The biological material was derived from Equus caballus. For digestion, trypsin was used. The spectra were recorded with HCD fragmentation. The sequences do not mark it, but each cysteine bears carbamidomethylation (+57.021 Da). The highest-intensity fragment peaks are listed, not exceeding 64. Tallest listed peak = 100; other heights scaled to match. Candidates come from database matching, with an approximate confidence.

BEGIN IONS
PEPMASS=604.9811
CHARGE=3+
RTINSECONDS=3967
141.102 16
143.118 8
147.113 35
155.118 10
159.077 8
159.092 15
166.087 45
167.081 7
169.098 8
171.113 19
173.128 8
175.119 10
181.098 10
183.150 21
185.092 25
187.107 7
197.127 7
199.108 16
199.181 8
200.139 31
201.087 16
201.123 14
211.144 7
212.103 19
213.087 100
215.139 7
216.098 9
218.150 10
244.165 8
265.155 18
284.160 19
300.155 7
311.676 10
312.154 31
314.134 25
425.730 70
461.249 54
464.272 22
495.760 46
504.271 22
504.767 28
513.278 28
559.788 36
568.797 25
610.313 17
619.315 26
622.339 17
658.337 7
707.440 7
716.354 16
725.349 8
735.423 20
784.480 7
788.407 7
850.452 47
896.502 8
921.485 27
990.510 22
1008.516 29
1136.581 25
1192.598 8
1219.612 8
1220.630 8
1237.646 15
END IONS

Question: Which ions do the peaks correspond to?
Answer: 213.087 internal PD | 425.730 b8^2+ | 461.249 b9^2+ | 850.452 b8 | 495.760 b10-H2O^2+ | 166.087 y1 | 559.788 b11-H2O^2+ | 312.154 internal PDV | 1008.516 b10 | 504.767 b10^2+ | 921.485 b9 | 619.315 b12^2+ | 185.092 internal PD-CO | 1136.581 b11 | 314.134 internal TPD | 568.797 b11^2+ | 464.272 b4 | 990.510 b10-H2O | 735.423 b7 | 171.113 internal GI | 265.155 y2 | 622.339 b6 | 610.313 b12-H2O^2+ | 716.354 b14-H2O^2+ | 199.108 internal TP | 1237.646 b12 | 181.098 internal TP-H2O | 311.676 b6^2+ | 216.098 internal SQ | 143.118 internal GI-CO | 1219.612 b12-H2O | 159.077 internal SA | 725.349 b14^2+ | 300.155 internal AID

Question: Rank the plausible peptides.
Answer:
- RGIHSAIDASQTPDVVF (99%)

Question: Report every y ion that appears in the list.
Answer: y1 and y2.

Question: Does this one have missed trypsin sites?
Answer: missed=1; after R1.

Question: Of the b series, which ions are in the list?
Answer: b4, b6, b7, b8, b9, b10, b11, b12 and b14.